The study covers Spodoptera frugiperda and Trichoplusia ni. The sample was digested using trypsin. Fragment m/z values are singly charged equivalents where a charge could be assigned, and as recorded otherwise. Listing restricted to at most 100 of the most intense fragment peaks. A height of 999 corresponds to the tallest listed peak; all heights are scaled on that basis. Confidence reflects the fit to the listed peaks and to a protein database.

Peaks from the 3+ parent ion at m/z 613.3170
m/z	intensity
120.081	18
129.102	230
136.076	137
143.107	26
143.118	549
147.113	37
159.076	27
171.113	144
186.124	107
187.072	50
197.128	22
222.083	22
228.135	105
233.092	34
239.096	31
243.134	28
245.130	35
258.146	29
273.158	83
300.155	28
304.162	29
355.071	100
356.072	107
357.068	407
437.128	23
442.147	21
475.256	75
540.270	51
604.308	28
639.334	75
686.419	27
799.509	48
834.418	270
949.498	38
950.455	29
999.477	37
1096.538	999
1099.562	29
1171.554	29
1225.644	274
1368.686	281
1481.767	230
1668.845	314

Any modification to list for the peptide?
Yes, it carries carbamidomethylation on C10.

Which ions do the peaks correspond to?
ion	m/z
y(1)	147.113
y(4)	540.270
y(5)	639.334
y(9)	1096.538
y(12)	1368.686
y(13)	1481.767
y(15) 2+	834.418
b(2)	171.113
b(3)	228.135
y(1)-H2O	129.102
y(2)-H2O	258.146
y(10)-NH3 2+	604.308
a(2)	143.118
int GE-CO	159.076
int GK	186.124
int GE	187.072
int EL	243.134
int SGK	273.158
int IGE	300.155
imm. Y	136.076

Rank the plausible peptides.
GIGELSGKPC[Carbamidomethyl]SIVTYEK 99%

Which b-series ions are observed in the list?
b2 and b3.

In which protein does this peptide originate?
Uncharacterized protein LOC113491859 (LOC113491859, A0A7E5V993, Trichoplusia ni), residues 29 to 45.

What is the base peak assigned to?
The ion at m/z 1096.538 is y(9), corresponding to the last 9 residues (PCSIVTYEK), charge 1+.